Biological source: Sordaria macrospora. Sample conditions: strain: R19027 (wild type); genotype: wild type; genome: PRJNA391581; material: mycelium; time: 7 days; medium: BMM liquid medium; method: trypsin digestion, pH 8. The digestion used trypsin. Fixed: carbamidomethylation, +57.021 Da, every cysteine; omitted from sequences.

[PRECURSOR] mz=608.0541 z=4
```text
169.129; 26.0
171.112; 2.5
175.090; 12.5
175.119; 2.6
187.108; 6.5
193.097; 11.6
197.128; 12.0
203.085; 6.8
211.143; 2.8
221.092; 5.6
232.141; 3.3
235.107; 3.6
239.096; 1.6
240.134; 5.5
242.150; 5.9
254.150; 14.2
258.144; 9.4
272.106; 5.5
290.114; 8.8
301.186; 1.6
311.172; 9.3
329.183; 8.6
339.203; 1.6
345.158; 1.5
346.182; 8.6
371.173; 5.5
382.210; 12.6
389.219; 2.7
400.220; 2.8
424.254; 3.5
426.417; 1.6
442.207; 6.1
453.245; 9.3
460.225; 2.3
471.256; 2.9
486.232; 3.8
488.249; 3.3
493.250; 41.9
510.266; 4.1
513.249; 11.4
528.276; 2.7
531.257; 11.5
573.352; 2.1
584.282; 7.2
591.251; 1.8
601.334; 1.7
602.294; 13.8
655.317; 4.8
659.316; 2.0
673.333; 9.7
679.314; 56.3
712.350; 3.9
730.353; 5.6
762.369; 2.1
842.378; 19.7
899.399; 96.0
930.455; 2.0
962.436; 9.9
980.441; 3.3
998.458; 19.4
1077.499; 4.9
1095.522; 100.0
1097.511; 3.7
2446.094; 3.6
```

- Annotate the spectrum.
  175.119  y1
232.141  y2
346.182  y3
493.250  y4
679.314  y6
842.378  y7
899.399  y8
998.458  y9
1095.522  y10
203.085  b2
290.114  b3
460.225  b5
531.257  b6
602.294  b7
673.333  b8
730.353  b9
980.441  b11
591.251  y5-NH3
1077.499  y10-H2O
272.106  b3-H2O
371.173  b4-H2O
442.207  b5-H2O
513.249  b6-H2O
584.282  b7-H2O
655.317  b8-H2O
712.350  b9-H2O
962.436  b11-H2O
175.090  a2
171.112  internal VA
187.108  internal SV
193.097  internal GY-CO
197.128  internal PV
211.143  internal LP
221.092  internal GY
235.107  internal YA
240.134  internal ASV-H2O
242.150  internal VAA
254.150  internal PVG
258.144  internal ASV
329.183  internal ASVA
488.249  internal PVGYA

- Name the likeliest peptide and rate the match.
  MASVAAAAGYSVAALPVGYADFNGR
Reliability: near certain